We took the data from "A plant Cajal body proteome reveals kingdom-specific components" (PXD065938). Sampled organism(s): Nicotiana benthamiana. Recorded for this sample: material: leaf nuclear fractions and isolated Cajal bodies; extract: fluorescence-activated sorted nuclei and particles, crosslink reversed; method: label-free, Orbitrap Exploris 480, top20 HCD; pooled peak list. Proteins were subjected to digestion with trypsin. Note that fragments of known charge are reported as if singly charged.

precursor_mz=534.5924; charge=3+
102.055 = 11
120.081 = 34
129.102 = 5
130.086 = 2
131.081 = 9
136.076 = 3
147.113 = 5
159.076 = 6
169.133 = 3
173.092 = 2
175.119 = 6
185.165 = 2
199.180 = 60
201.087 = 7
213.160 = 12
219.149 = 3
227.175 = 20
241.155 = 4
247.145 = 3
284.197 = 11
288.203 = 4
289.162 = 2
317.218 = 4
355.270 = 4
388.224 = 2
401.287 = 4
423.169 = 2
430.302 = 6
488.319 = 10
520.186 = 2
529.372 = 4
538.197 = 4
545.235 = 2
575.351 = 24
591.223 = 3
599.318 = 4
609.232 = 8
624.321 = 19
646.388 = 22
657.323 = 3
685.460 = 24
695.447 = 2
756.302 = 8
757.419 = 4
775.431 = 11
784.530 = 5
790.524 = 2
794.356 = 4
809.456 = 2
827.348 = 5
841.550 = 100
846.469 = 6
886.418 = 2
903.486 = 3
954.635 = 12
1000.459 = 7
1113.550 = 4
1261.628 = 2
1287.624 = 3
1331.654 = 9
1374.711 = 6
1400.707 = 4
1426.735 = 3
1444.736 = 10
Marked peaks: 175.119 [y1+], 288.203 [y2+], 401.287 [y3+], 488.319 [y4+], 575.351 [y5+], 646.388 [y6+], 775.431 [y7+], 388.224 [y7++], 846.469 [y8+], 423.169 [b4+], 538.197 [b5+], 609.232 [b6+], 756.302 [b7+], 757.419 [y7-H2O+], 520.186 [b5-H2O+], 545.235 [b6-CH4SO+], 591.223 [b6-H2O+], 102.055 [imm(E)], 120.081 [imm(F)]
Top hit: FGAM(ox)DAFAEASSIIR
Match probability: 0.99
Modifications: oxidation on M4; Formula: C70H108N18O23S; Error: -0.1 ppm; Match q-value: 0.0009; Stretches of unproven order: F1-M4